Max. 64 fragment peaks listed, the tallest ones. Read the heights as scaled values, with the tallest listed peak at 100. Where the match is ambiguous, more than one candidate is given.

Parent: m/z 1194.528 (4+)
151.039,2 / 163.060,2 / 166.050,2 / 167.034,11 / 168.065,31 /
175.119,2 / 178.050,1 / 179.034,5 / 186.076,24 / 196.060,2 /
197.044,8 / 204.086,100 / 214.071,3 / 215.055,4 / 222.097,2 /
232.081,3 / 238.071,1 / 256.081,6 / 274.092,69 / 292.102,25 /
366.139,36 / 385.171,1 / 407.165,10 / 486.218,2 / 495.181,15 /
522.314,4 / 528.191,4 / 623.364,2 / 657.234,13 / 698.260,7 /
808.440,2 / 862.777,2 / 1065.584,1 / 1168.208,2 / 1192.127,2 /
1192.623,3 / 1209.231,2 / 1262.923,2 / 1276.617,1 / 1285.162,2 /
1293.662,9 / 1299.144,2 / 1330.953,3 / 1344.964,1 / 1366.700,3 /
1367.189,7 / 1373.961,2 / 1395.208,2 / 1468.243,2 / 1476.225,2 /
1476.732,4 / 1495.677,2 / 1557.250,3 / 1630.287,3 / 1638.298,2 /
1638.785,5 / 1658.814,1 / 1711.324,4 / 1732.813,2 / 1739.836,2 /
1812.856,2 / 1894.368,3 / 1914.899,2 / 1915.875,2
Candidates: {"LGLSFNSISAVDN(HexNAc5Hex4Fuc1NeuAc2)GSLANTPHLR": "90%"}
PTMs: an N-glycan of composition HexNAc5Hex4Fuc1NeuAc2 on N13 | Elemental formula: C195H316N38O99 | Calculated mass: 4774.0861 Da | Explained intensity: 71% | Bond coverage: 5 of 22 | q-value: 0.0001 | Measured neutral mass: 4774.083 Da | Stretches of unproven order: L1-N13, G14-L16, A17-N18, P20-L22
Fragment matches: HexNAc 204.086, NeuAc-H2O 274.092, HexHexNAc 366.139, HexNAc-2H2O 168.065, NeuAc 292.102, HexNAc-H2O 186.076, HexHexNAcNeuAc 657.234, Y1^2 1293.662, Y3^2 isotope 1476.732, y4 522.314, Hex2HexNAc 528.191, Y4^2 1557.250, Y1+Fuc^2 1366.700, Y0^2 isotope 1192.623, Y2^2 1395.208, y1 175.119, y7 808.440, Y5^2 1638.298, Y1^3 862.777, Y3^2 1476.225, y5 623.364, Y0^2 1192.127, Y2+Fuc^2 1468.243, y10 1065.584

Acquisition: Digest: trypsin. The peptide ions were fragmented by HCD.